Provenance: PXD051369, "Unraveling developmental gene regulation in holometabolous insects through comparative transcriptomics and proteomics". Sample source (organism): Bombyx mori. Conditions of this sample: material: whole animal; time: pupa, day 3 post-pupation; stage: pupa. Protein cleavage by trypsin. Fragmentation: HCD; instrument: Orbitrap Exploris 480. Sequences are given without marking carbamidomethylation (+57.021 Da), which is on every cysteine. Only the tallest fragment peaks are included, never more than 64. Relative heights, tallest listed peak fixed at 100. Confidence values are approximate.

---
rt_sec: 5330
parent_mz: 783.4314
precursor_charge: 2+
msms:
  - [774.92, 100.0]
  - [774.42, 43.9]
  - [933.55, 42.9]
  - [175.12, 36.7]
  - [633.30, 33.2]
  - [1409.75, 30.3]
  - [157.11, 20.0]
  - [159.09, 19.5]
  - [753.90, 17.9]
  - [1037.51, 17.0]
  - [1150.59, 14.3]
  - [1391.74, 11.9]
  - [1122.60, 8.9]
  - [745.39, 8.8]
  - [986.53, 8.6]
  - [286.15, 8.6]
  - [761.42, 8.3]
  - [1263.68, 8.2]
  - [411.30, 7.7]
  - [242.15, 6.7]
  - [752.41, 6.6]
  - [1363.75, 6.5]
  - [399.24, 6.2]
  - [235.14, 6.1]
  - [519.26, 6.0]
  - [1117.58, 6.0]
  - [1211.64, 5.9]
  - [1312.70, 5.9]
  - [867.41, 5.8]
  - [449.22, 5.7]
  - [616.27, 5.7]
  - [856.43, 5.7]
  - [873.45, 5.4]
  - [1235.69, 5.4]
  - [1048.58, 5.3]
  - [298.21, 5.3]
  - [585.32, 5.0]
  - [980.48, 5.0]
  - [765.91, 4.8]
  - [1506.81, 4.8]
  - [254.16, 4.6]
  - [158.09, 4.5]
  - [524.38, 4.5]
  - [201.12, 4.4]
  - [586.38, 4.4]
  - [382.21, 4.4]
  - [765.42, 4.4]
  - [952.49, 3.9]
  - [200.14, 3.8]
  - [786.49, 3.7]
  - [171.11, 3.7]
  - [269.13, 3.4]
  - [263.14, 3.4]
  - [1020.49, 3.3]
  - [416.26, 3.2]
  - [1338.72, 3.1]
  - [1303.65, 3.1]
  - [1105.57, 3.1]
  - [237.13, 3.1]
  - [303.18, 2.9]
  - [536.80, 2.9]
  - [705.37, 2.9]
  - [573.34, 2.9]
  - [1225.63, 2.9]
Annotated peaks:
| m/z | ion |
|---|---|
| 157.11 | y1-H2O |
| 158.09 | y1-NH3 |
| 171.11 | int. IG |
| 175.12 | y1 |
| 201.12 | int. SI |
| 237.13 | b2-NH3 |
| 242.15 | int. LQ |
| 254.16 | b2 |
| 286.15 | y2-NH3 |
| 303.18 | y2 |
| 399.24 | y3-NH3 |
| 416.26 | y3 |
| 519.26 | b9++ |
| 616.27 | b5-NH3 |
| 633.30 | b5 |
| 705.37 | y12++ |
| 774.42 | precursor-H2O++ |
| 774.92 | precursor-NH3++ |
| 786.49 | y7 |
| 867.41 | b7 |
| 933.55 | y8 |
| 952.49 | a8 |
| 980.48 | b8 |
| 1020.49 | b9-NH3 |
| 1037.51 | b9 |
| 1048.58 | y9 |
| 1122.60 | a10 |
| 1150.59 | b10 |
| 1211.64 | y10 |
| 1235.69 | a11 |
| 1263.68 | b11 |
| 1312.70 | y11 |
| 1391.74 | b12 |
| 1409.75 | y12 |
Candidates:
  RPTYDFSIGILQR	0.90
Mass error: +7.7 ppm
Matched intensity: 73%
Cleavages seen: 12 of 12
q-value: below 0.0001
From protein: Serpin-14 (100272178, C0J8G3)
Species: Bombyx mori
Neutral mass: 1564.848 Da
Probably mixed in: VYWMLQGDQGQLK, charge 2, m/z 783.39; its peaks: b2 263.14, b3 449.22, y5 573.34, y7 745.39, y8 873.45, y9 986.53, y10 1117.58, y11 1303.65